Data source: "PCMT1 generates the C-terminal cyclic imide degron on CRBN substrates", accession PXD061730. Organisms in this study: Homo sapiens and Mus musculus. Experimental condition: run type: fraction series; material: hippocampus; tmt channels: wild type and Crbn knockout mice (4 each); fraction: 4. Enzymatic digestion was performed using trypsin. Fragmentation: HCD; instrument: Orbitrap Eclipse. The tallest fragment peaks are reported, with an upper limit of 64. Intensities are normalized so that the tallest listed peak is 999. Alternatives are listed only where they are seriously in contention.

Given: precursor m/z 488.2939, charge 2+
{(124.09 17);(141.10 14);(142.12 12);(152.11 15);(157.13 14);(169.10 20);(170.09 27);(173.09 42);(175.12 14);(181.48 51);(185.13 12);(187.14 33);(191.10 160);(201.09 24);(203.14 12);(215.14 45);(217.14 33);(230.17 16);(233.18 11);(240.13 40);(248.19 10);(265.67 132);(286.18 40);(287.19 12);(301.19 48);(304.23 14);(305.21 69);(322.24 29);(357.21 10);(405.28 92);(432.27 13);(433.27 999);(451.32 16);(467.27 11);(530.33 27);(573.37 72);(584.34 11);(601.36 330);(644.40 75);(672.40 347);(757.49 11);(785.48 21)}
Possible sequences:
1) (+304.21)-QPAALTA, 0.95
Elemental formula: C37[13C]7H75N9[15N]2O13
Calculated monoisotopic mass: 974.5721 Da
Mass error: +1.1 ppm
Explained intensity: 83%
Backbone bonds with an ion: 5 of 6
Termini: one end was not made by the enzyme
Order not fixed by the main ion series: T6-A7
Peaks accounted for: 433.27: b1+, 672.40: b4+, 601.36: b3+, 191.10: y2+, 405.28: a1+, 644.40: a4+, 573.37: a3+, 305.21: intact tag, 215.14: internal-LT, 173.09: y2-H2O+, 286.18: y3-H2O+, 240.13: internal-PAA, 187.14: internal-LT-CO, 530.33: b2+, 785.48: b5+, 169.10: internal-PA, 157.13: internal-AL-CO, 141.10: internal-PA-CO, 185.13: internal-AL, 757.49: a5+, 584.34: b3-NH3+, 357.21: y4-H2O+